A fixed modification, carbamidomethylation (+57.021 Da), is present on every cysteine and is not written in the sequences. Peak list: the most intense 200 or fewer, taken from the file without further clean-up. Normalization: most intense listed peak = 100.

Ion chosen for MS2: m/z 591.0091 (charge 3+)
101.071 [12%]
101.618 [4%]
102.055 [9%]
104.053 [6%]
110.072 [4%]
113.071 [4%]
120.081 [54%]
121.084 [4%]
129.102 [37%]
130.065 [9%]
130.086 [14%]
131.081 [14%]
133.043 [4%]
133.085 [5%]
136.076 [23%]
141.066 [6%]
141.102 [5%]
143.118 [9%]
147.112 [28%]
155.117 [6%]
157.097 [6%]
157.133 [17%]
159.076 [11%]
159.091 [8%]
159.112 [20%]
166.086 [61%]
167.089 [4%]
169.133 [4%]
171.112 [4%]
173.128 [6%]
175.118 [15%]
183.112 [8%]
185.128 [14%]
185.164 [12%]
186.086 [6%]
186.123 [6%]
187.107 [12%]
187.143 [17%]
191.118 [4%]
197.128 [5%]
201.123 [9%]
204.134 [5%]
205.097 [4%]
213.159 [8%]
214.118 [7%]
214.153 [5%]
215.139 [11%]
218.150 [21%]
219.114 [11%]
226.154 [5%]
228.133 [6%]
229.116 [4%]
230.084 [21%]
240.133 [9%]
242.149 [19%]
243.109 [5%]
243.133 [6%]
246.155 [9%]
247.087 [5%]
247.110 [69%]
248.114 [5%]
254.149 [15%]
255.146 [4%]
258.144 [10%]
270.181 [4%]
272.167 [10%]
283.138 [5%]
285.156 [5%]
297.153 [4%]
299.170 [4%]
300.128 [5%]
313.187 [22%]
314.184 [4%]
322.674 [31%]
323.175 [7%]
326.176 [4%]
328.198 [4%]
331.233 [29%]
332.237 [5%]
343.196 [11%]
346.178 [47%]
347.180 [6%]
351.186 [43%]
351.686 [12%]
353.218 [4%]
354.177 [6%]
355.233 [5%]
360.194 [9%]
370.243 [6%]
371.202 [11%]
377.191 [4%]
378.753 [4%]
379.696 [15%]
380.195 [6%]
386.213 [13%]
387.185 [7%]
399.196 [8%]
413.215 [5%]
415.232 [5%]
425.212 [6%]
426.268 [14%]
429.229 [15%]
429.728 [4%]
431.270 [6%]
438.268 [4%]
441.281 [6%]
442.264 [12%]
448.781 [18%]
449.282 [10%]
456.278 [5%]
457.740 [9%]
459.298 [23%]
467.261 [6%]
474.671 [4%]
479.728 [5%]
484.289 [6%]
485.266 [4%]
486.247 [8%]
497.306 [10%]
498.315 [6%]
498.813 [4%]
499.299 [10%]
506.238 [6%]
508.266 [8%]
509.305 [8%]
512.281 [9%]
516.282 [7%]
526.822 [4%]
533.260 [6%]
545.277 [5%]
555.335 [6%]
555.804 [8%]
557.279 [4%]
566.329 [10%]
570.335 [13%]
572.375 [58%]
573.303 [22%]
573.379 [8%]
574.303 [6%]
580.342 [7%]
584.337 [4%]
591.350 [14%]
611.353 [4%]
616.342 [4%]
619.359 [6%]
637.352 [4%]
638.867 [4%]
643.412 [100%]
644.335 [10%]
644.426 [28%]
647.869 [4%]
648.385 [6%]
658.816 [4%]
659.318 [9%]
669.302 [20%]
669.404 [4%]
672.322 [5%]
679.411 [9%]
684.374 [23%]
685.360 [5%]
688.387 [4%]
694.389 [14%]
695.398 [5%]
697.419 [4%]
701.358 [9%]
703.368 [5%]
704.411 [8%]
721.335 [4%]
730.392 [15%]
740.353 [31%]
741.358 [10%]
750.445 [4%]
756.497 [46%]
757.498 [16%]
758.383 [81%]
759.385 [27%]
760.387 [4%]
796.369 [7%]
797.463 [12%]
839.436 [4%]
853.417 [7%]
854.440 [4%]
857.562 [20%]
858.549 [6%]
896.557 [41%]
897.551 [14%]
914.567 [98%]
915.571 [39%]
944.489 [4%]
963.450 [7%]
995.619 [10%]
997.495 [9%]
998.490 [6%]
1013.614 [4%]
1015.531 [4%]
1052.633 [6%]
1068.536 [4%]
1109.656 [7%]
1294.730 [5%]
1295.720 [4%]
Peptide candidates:
1. VM[Oxidation]VLGGAGGVGTLAIQLAK [99%]
PTMs: oxidation on M2 | Elemental formula: C78H139N21O23S | Precursor error: -1.1 ppm | Share of listed intensity explained: 55% | Bonds covered: 14 of 18 | Protein: Enoyl reductase (ER) domain-containing protein (AXG93_4620s1650, A0A176VX20) | Location: 246-264 | Taxon: Marchantia polymorpha | Measured neutral mass: 1770.005 Da
Peaks accounted for: 643.412 y6, 914.567 y9, 758.383 b9, 247.110 b2, 572.375 y5, 346.178 b3, 756.497 y7, 896.557 y9-H2O, 915.571 y9 13C, 129.102 y1-H2O, 331.233 y3, 147.112 y1, 759.385 b9 13C, 573.303 b6, 313.187 internal AIQ, 218.150 y2, 242.149 internal IQ, 448.781 y9-H2O^2, 157.133 internal LA-CO, 187.143 internal TL-CO, 757.498 y7 13C, 730.392 a9, 130.086 y1-NH3, 694.389 b9-CH4SO, 426.268 internal LAIQ, 185.128 internal LA, 131.081 internal GT-CO, 185.164 internal VL-CO, 442.264 y4-NH3, 101.071 imm. Q, 343.196 internal GTLA, 159.076 internal GT, 219.114 a2, 215.139 internal TL, 644.335 b7, 449.282 y9-H2O^2 13C, 258.144 internal VGT, 995.619 y10-H2O, 360.194 internal M[Oxidation]VL, 240.133 internal VGT-H2O, 701.358 b8, 143.118 internal LG-CO, 201.123 y2-NH3, 573.379 y5 13C, 213.159 internal VL, 183.112 b2-CH4SO, 704.411 y16-H2O^2, 509.305 b6-CH4SO, 1109.656 y12-H2O, 516.282 b5, 214.118 internal GGV, 580.342 b7-CH4SO, 228.133 internal LGG, 347.180 b3 13C, 186.086 internal GGA, 157.097 internal GV, 574.303 b6 13C, 141.066 internal GT-H2O, 1052.633 y11-H2O, 441.281 y4-H2O, 555.335 y12-H2O^2, 619.359 y14-H2O^2, 104.053 imm. M, 370.243 y7-NH3^2, 695.398 b9-CH4SO 13C, 214.153 internal IQ-CO, 1294.730 b15-H2O, 285.156 internal AGGV, 332.237 y3 13C, 355.233 internal IQL, 248.114 b2 13C, 243.109 internal GGAG, 197.128 internal TL-H2O, 526.822 y11-H2O^2, 647.869 y15-H2O^2, 760.387 b9 13C2, 171.112 internal LG, 299.170 internal LGGA, 839.436 b10-H2O, 270.181 internal VLG, 1015.531 b12, 378.753 y7^2

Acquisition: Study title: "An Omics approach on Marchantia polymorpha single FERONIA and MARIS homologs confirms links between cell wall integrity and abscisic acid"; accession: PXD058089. Species sampled: Marchantia polymorpha. The sample: run type: fraction series; material: thallus with rhizoids; pooled conditions: Tak-1, Tak-2, Mpfer-1, Mpmri-1; extract: strong cation exchange fractionation; fraction: SCX fraction 8. Proteins were cut into peptides with trypsin. How were the spectra acquired? On Q Exactive Plus, using HCD.